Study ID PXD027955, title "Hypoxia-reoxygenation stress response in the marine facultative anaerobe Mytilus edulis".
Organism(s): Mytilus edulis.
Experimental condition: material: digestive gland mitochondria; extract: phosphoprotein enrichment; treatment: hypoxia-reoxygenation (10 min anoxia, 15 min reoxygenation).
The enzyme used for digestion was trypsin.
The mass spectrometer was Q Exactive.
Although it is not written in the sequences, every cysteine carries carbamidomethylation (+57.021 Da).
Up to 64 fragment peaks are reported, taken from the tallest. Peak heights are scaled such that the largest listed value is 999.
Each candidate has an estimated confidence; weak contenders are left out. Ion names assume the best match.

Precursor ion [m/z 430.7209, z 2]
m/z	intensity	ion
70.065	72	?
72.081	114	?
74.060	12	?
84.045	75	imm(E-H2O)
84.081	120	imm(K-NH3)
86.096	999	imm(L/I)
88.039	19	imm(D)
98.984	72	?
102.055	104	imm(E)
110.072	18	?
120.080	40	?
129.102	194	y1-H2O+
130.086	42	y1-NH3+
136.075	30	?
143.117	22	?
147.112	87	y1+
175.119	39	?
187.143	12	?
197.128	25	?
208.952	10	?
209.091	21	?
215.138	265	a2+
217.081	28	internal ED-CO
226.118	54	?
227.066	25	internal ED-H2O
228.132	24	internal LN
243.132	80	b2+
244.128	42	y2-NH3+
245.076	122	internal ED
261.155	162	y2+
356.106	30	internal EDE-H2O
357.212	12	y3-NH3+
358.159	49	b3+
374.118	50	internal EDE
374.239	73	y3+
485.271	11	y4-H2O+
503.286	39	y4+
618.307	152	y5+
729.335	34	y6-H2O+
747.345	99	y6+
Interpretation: LEDELNK
Conf.: very strong, 99%
Modifications: none
Formula: C36H61N9O15
Calculated mass: 859.4287 Da
Precursor error: -1.7 ppm
Bond coverage: 6 of 6
Residues the ladder does not order: none